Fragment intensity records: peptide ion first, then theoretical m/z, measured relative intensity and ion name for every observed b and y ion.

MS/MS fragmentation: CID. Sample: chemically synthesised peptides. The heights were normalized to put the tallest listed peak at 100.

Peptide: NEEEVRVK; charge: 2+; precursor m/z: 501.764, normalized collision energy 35
```
x: 147.113, ab: 7, label: y1
x: 244.093, ab: 30, label: b2
x: 246.181, ab: 6, label: y2
x: 251.179, ab: 1, label: y4 2+
x: 315.700, ab: 1, label: y5 2+
x: 373.135, ab: 38, label: b3
x: 379.177, ab: 7, label: b6 2+
x: 380.222, ab: 14, label: y6 2+
x: 402.282, ab: 24, label: y3
x: 428.712, ab: 4, label: b7 2+
x: 444.743, ab: 26, label: y7 2+
x: 601.246, ab: 4, label: b5
x: 630.393, ab: 49, label: y5
x: 757.348, ab: 15, label: b6
x: 759.436, ab: 100, label: y6
x: 856.416, ab: 19, label: b7
x: 888.479, ab: 3, label: y7
```

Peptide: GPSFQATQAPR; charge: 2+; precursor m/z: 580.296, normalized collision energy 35
```
x: 175.119, ab: 4, label: y1
x: 242.114, ab: 8, label: b3
x: 272.172, ab: 45, label: y2
x: 286.661, ab: 1, label: y5 2+
x: 343.209, ab: 64, label: y3
x: 386.209, ab: 3, label: y7 2+
x: 389.182, ab: 9, label: b4
x: 459.743, ab: 14, label: y8 2+
x: 471.267, ab: 28, label: y4
x: 503.259, ab: 2, label: y9 2+
x: 517.241, ab: 17, label: b5
x: 551.786, ab: 10, label: y10 2+
x: 572.315, ab: 73, label: y5
x: 588.278, ab: 10, label: b6
x: 643.352, ab: 100, label: y6
x: 689.325, ab: 6, label: b7
x: 771.411, ab: 73, label: y7
x: 817.384, ab: 20, label: b8
x: 888.421, ab: 24, label: b9
x: 918.479, ab: 24, label: y8
x: 985.474, ab: 2, label: b10
x: 1005.511, ab: 16, label: y9
x: 1102.564, ab: 1, label: y10
```

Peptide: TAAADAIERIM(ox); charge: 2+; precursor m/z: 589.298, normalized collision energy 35
```
x: 166.053, ab: 4, label: y1
x: 173.092, ab: 5, label: b2
x: 244.129, ab: 19, label: b3
x: 279.137, ab: 28, label: y2
x: 315.166, ab: 12, label: b4
x: 339.186, ab: 1, label: y5 2+
x: 430.193, ab: 21, label: b5
x: 432.218, ab: 2, label: y7 2+
x: 435.238, ab: 55, label: y3
x: 450.233, ab: 20, label: b9 2+
x: 467.737, ab: 4, label: y8 2+
x: 501.230, ab: 23, label: b6
x: 503.255, ab: 27, label: y9 2+
x: 506.775, ab: 11, label: b10 2+
x: 538.774, ab: 4, label: y10 2+
x: 564.281, ab: 100, label: y4
x: 614.314, ab: 29, label: b7
x: 677.365, ab: 62, label: y5
x: 743.357, ab: 21, label: b8
x: 748.402, ab: 36, label: y6
x: 863.429, ab: 46, label: y7
x: 899.458, ab: 47, label: b9
x: 934.466, ab: 23, label: y8
x: 1005.503, ab: 20, label: y9
x: 1012.542, ab: 94, label: b10
```

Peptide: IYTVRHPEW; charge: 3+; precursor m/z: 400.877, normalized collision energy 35
```
x: 205.097, ab: 20, label: y1
x: 277.155, ab: 8, label: b2
x: 284.629, ab: 1, label: y4 2+
x: 317.190, ab: 1, label: b5 2+
x: 378.202, ab: 7, label: b3
x: 385.719, ab: 24, label: b6 2+
x: 412.214, ab: 1, label: y6 2+
x: 431.193, ab: 10, label: y3
x: 434.245, ab: 1, label: b7 2+
x: 462.738, ab: 54, label: y7 2+
x: 477.271, ab: 1, label: b4
x: 498.767, ab: 35, label: b8 2+
x: 544.270, ab: 100, label: y8 2+
x: 568.251, ab: 1, label: y4
x: 633.372, ab: 1, label: b5
x: 724.353, ab: 1, label: y5
x: 770.431, ab: 1, label: b6
x: 823.421, ab: 1, label: y6
x: 924.469, ab: 1, label: y7
```

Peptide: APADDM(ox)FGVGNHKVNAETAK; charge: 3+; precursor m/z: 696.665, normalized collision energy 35
```
x: 218.150, ab: 2, label: y2
x: 224.624, ab: 1, label: y4 2+
x: 240.134, ab: 3, label: b3
x: 260.142, ab: 1, label: y5 2+
x: 317.164, ab: 1, label: y6 2+
x: 319.198, ab: 5, label: y3
x: 355.161, ab: 6, label: b4
x: 430.745, ab: 3, label: y8 2+
x: 448.240, ab: 1, label: y4
x: 470.188, ab: 16, label: b5
x: 499.275, ab: 6, label: y9 2+
x: 519.277, ab: 2, label: y5
x: 556.296, ab: 5, label: y10 2+
x: 584.807, ab: 16, label: y11 2+
x: 614.756, ab: 3, label: b12 2+
x: 617.224, ab: 7, label: b6
x: 633.320, ab: 11, label: y6
x: 662.852, ab: 17, label: y13 2+
x: 678.804, ab: 19, label: b13 2+
x: 728.338, ab: 17, label: b14 2+
x: 732.389, ab: 21, label: y7
x: 736.386, ab: 17, label: y14 2+
x: 764.292, ab: 2, label: b7
x: 785.359, ab: 4, label: b15 2+
x: 809.904, ab: 26, label: y15 2+
x: 820.878, ab: 3, label: b16 2+
x: 821.313, ab: 3, label: b8
x: 860.484, ab: 9, label: y8
x: 867.417, ab: 31, label: y16 2+
x: 885.399, ab: 10, label: b17 2+
x: 920.382, ab: 10, label: b9
x: 924.931, ab: 52, label: y17 2+
x: 960.449, ab: 100, label: y18 2+
x: 971.442, ab: 8, label: b19 2+
x: 997.543, ab: 2, label: y9
x: 1008.976, ab: 10, label: y19 2+
x: 1091.446, ab: 2, label: b11
x: 1111.585, ab: 1, label: y10
x: 1168.607, ab: 2, label: y11
x: 1228.505, ab: 1, label: b12
x: 1267.675, ab: 1, label: y12
x: 1324.697, ab: 1, label: y13
x: 1455.669, ab: 1, label: b14
```